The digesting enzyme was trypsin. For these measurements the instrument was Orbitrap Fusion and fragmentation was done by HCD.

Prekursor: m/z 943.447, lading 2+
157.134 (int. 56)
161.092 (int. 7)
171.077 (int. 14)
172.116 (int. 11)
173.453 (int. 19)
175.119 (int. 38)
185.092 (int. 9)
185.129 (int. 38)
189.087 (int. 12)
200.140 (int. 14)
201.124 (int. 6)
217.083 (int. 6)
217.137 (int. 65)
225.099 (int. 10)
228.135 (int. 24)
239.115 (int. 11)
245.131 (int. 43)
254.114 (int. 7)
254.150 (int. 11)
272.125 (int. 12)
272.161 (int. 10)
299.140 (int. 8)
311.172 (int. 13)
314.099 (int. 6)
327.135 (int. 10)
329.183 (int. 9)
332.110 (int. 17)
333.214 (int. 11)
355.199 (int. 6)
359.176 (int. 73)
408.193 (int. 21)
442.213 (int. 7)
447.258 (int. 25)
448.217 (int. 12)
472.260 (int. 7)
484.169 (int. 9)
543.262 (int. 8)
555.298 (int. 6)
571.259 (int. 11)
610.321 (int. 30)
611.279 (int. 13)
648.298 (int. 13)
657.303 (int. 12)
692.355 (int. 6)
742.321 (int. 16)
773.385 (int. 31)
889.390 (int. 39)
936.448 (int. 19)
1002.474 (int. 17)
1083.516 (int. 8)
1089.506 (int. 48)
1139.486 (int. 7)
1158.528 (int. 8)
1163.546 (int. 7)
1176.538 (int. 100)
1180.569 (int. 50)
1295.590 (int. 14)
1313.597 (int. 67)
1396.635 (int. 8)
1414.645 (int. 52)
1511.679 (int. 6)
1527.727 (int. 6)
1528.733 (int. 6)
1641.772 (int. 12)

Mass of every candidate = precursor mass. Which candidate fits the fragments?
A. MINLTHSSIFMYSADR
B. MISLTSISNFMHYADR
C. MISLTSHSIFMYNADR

A
Matched ions (b and y): 16 for A, 3 for B and 3 for C.

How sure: 99%
Interpreted peaks: y10 = 1176.54, b3 = 359.18, y11 = 1313.60, a2 = 217.14, y12 = 1414.65, y9 = 1089.51, b2 = 245.13, y7 = 889.39, y1 = 175.12, internal IN = 228.14, y8 = 1002.47, y6 = 742.32, internal IN-CO = 200.14, y11-H2O = 1295.59, y11-H2O++ = 648.30, y5 = 611.28, internal NLT-H2O = 311.17, y4 = 448.22, y14 = 1641.77, y11++ = 657.30, internal TH = 239.12, internal HS = 225.10, internal NLT = 329.18, y10-H2O = 1158.53, y12-H2O = 1396.64, b4 = 472.26, internal SI = 201.12, y13 M+1 = 1528.73, y13 = 1527.73, b5-H2O = 555.30, b6-H2O = 692.36
Likely co-fragmented peptide: ALSTTDDPFYYYNSVK, 2+, precursor 942.44. Ions: b2 = 185.13, b3 = 272.16, y3 = 333.21, y4 = 447.26, y5 = 610.32, y6 = 773.39, y7 = 936.45, y8 = 1083.52, y9 = 1180.57, y12 = 1511.68